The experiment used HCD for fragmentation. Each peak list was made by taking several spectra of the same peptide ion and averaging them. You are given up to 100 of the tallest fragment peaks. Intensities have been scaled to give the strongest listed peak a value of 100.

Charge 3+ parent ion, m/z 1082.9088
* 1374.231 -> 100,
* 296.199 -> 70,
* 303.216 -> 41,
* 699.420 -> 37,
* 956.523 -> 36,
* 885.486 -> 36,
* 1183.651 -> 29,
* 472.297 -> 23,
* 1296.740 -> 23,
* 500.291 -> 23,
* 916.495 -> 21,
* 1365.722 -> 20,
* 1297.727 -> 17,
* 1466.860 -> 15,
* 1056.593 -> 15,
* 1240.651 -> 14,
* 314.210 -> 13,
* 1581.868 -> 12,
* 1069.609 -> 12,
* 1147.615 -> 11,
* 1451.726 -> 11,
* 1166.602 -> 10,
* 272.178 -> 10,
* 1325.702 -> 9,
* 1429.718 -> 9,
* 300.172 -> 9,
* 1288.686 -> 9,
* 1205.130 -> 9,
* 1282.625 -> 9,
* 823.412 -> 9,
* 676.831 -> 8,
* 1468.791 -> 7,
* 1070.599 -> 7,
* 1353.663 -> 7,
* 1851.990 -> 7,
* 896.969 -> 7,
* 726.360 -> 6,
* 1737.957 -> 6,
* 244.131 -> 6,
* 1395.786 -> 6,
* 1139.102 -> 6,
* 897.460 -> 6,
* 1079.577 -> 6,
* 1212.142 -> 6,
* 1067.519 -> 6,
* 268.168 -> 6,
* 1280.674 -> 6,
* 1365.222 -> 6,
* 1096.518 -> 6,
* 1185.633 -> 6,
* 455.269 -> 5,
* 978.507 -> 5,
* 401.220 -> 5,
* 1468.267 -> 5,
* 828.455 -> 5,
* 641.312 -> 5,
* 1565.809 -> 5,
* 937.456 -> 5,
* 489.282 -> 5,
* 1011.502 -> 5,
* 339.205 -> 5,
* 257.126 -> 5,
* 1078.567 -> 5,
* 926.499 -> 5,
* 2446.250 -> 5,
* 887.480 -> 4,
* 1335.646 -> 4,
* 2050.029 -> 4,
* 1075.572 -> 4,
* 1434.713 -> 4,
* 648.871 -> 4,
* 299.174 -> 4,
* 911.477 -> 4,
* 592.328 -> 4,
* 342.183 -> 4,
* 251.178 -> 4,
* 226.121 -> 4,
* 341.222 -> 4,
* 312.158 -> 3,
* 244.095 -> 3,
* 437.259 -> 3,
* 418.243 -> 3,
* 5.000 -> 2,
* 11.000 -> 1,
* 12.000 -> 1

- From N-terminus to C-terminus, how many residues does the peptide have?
  31 residues long.

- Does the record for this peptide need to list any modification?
  None to report.

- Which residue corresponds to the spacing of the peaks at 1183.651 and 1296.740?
  The difference is 113.089, which corresponds to leucine or isoleucine (L/I), residue mass 113.084.

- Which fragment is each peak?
  303.216 [y2] | 418.243 [y3] | 489.282 [y4] | 699.420 [y6] | 828.455 [y7] | 885.486 [y8] | 956.523 [y9] | 1069.609 [y10] | 1183.651 [y11] | 592.328 [y11^2] | 1296.740 [y12] | 648.871 [y12^2] | 1581.868 [y15] | 1737.957 [y17] | 926.499 [y18^2] | 1147.615 [y22^2] | 1205.130 [y23^2] | 1240.651 [y24^2] | 1325.702 [y26^2] | 1374.231 [y27^2] | 978.507 [y28^3] | 314.210 [b3] | 500.291 [b4] | 401.220 [y3-17] | 1139.102 [y22-17^2] | 1288.686 [y25-17^2] | 1365.222 [y27-18^2] | 1365.722 [y27-17^2] | 296.199 [b3-18] | 472.297 [a4] | 244.095 [int(DQ)] | 244.131 [int(DK)] | 268.168 [int(PGL)] | 272.178 [int(LW-28)] | 299.174 [int(NLA)] | 300.172 [int(LW)] | 339.205 [int(PGLA)] | 341.222 [int(INL)] | 342.183 [int(NLN)] | 1070.599 [y10 iso1] | 1297.727 [y12 iso1]

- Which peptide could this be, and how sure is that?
  VTLWPGLADQSNLNGVDAVINLAGEPIADKR
ID confidence: 99%